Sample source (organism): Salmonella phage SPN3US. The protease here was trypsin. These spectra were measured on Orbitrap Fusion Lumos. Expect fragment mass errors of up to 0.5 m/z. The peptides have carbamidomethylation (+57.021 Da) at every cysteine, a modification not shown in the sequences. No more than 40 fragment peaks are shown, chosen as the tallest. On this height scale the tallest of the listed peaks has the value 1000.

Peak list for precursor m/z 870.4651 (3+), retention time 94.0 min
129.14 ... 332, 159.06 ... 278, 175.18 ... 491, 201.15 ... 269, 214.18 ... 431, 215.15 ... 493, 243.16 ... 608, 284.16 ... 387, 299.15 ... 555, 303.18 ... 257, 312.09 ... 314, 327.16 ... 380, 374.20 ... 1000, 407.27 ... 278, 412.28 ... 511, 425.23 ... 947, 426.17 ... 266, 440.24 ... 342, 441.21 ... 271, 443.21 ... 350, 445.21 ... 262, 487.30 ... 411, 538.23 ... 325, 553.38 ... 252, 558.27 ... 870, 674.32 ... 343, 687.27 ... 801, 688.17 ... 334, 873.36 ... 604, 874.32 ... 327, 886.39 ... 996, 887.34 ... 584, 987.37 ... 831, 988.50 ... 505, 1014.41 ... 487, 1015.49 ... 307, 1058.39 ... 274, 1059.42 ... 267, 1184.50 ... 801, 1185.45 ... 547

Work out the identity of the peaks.
a2 (129.14), imm W (159.06), y1 (175.18), b3 (214.18), y2 (303.18), b4 (327.16), y3 (374.20), b5 (440.24), y4 (487.30), b6 (553.38), y5 (558.27), y6 (687.27), y6 13C (688.17), y7 (873.36), y7 13C (874.32), y8 (987.37), y8 13C (988.50), y9 (1058.39)

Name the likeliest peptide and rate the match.
- GVGLLLNNTIVAGTNNANWEALAQR (confidence 99%)

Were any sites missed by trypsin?
No missed cleavages.

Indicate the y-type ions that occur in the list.
y1, y2, y3, y4, y5, y6, y7, y8 and y9.

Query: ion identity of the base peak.
m/z 374.20 is assigned as y3, that is, the last 3 residues (AQR), charge 1+.